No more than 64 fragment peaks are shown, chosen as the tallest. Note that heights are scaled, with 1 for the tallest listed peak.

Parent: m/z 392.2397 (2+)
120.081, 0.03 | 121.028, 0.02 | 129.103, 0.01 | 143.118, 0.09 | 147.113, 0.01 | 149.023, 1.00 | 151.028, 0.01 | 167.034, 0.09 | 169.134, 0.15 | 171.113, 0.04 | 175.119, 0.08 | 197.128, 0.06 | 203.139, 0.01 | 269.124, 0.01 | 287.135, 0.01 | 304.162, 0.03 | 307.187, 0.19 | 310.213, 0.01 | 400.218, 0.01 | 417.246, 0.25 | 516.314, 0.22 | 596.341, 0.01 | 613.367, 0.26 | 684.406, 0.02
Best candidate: VAPVIER
ID confidence: 99%
Elemental formula: C35H62N10O10
Theoretical neutral mass: 782.4650 Da
Share of listed intensity explained: 55%
Cleavages seen: 6 of 6
Species: Clostridioides difficile
Observed mass: 782.465 Da
Stretches of unproven order: none
Assignments:
120.081, 0.03 ? | 121.028, 0.02 ? | 129.103, 0.01 ? | 143.118, 0.09 a(2) | 147.113, 0.01 ? | 149.023, 1.00 ? | 151.028, 0.01 ? | 167.034, 0.09 ? | 169.134, 0.15 int. PV-CO | 171.113, 0.04 b(2) | 175.119, 0.08 y(1) | 197.128, 0.06 int. PV | 203.139, 0.01 ? | 269.124, 0.01 ? | 287.135, 0.01 y(2)-NH3 | 304.162, 0.03 y(2) | 307.187, 0.19 y(5)++ | 310.213, 0.01 int. PVI | 400.218, 0.01 y(3)-NH3 | 417.246, 0.25 y(3) | 516.314, 0.22 y(4) | 596.341, 0.01 y(5)-NH3 | 613.367, 0.26 y(5) | 684.406, 0.02 y(6)

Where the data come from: Sampled organism(s): Clostridioides difficile 630. Sonication lysis, membrane enrichment by ultracentrifugation with high-salt/carbonate washes, cytosolic supernatant; SDS-PAGE, lanes cut into slices, in-gel trypsin digestion; nanoLC C18 80 min gradient; cytosol on LTQ Orbitrap XL top5, membrane on Q Exactive top10. The sample: strain: 630Δerm; genotype: wild type; material: cells; medium: brain heart infusion; treatment: none (control, before nisin); time: 0 min; extract: membrane fraction; method: Q Exactive, top10 DDA. Digest: trypsin. MS/MS fragmentation: HCD.